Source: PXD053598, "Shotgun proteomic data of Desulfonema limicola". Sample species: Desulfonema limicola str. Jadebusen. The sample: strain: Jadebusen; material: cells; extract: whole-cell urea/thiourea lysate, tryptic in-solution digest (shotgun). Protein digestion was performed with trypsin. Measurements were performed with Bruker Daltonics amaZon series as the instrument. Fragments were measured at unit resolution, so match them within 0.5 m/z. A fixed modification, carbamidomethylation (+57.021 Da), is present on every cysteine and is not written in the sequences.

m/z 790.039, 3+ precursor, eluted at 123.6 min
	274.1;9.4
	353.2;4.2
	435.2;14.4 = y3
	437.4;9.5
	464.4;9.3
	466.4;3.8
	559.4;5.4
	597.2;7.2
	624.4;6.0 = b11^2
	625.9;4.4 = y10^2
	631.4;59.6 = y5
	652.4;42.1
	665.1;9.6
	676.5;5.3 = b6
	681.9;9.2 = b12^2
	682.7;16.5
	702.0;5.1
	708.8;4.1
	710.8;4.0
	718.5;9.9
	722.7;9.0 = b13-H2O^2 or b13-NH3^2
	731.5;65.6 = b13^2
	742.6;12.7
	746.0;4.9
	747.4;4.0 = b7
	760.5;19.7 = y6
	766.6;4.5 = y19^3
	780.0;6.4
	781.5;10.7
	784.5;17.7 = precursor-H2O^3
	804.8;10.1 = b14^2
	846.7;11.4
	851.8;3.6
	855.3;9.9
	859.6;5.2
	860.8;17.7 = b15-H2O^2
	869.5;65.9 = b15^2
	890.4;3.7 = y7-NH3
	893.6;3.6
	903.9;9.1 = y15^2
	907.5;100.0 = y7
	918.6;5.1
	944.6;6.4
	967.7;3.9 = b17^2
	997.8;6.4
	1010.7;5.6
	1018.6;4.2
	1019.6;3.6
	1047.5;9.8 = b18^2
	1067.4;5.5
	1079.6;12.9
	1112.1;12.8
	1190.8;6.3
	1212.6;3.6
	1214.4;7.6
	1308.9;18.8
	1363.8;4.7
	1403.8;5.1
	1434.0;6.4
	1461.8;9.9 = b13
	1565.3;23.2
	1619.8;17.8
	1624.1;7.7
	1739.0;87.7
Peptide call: AACLFLANEKEDVFEPVCQK
Confidence in the match: confident
Calculated monoisotopic mass: 2367.1239 Da
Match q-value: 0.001
Organism: Desulfonema limicola
Neutral mass: 2367.095 Da
Order not fixed by the main ion series: A2-F5, N8-K10, P16-V17, Q19-K20